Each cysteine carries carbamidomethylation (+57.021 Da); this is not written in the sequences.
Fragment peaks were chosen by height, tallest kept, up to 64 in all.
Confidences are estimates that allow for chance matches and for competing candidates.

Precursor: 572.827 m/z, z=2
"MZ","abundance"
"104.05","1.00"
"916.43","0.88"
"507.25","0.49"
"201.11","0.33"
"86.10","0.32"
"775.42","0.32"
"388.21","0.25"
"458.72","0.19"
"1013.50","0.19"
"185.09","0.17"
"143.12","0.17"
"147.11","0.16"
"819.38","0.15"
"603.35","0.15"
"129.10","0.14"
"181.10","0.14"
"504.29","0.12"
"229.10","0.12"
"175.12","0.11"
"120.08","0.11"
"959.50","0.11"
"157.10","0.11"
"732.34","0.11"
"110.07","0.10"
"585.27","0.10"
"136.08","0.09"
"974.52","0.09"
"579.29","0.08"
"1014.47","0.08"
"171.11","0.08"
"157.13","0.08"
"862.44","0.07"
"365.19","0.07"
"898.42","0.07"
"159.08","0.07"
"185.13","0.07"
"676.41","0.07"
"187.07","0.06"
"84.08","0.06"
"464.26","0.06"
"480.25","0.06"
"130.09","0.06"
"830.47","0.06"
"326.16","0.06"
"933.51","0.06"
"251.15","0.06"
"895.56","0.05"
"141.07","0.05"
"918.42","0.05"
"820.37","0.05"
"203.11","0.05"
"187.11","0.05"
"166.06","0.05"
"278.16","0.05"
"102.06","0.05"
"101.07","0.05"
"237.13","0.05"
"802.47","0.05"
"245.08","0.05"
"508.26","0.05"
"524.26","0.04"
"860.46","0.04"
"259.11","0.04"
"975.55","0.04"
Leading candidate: GLGSNLVTEVR [0.70]
Assignments: immonium L/I at 86.10, immonium E at 102.06, a2 at 143.12, b2 at 171.11, y1 at 175.12, y4 at 504.29, y5 at 603.35, y7 at 830.47, y9 at 974.52

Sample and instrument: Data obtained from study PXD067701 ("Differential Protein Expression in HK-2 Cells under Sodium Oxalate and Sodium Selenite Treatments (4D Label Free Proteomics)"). Species sampled: Homo sapiens. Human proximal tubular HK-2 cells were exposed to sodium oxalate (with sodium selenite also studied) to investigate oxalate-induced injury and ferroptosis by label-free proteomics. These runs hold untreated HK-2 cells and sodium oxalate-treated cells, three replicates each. Sample details: strain: HK-2; material: cells. Proteins were digested with trypsin. Precursors were fragmented using HCD; instrument: Q Exactive.